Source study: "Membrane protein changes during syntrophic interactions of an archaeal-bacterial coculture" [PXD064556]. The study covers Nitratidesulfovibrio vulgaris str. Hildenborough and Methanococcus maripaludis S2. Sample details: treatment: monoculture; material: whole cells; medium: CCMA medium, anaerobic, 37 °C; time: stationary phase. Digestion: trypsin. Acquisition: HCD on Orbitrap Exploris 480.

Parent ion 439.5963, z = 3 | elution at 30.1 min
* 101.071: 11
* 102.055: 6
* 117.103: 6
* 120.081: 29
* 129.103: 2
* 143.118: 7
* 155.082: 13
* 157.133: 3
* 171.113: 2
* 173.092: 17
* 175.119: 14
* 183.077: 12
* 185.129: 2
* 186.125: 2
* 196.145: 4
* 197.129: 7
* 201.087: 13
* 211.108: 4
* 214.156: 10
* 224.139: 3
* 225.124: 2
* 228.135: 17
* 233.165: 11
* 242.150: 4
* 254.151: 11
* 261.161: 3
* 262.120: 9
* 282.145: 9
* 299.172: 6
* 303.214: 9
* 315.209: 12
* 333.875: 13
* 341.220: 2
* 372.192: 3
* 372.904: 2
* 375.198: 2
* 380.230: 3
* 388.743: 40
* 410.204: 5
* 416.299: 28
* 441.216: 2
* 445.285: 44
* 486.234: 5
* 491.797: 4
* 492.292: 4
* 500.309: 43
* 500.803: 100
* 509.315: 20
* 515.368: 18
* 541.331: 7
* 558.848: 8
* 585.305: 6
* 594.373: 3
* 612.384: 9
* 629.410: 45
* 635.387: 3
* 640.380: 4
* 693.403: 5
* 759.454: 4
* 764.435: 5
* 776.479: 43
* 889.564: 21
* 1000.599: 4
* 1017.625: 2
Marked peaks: {"175.119": "y1", "303.214": "y2", "416.299": "y3", "515.368": "y4", "629.410": "y5", "315.209": "y5^2", "776.479": "y6", "388.743": "y6^2", "889.564": "y7", "445.285": "y7^2", "1017.625": "y8", "509.315": "y8^2", "558.848": "y9^2", "372.904": "y9^3", "594.373": "y10^2", "201.087": "b2", "612.384": "y5-NH3", "759.454": "y6-NH3", "380.230": "y6-NH3^2", "1000.599": "y8-NH3", "500.803": "y8-NH3^2", "183.077": "b2-H2O", "282.145": "b3-H2O", "410.204": "b4-H2O", "102.055": "a1", "173.092": "a2", "143.118": "int(AV-CO)", "171.113": "int(AV)", "214.156": "int(QL-CO)", "228.135": "int(VQ)", "233.165": "int(LF-CO)", "242.150": "int(QL)", "261.161": "int(LF)", "262.120": "int(FN)", "299.172": "int(AVQ)", "341.220": "int(VQL)", "101.071": "Q immonium", "120.081": "F immonium"}
Likeliest peptide: EAVQLFNVLKR
Probability correct: 99%
Chemical formula: C60H101N17O16; Monoisotopic mass: 1315.7612 Da; Bond coverage: 10 of 10; Protein: Small ribosomal subunit protein uS4 (rps4, Q6LXN0); Protein positions: 69-79; Measured neutral mass: 1315.767 Da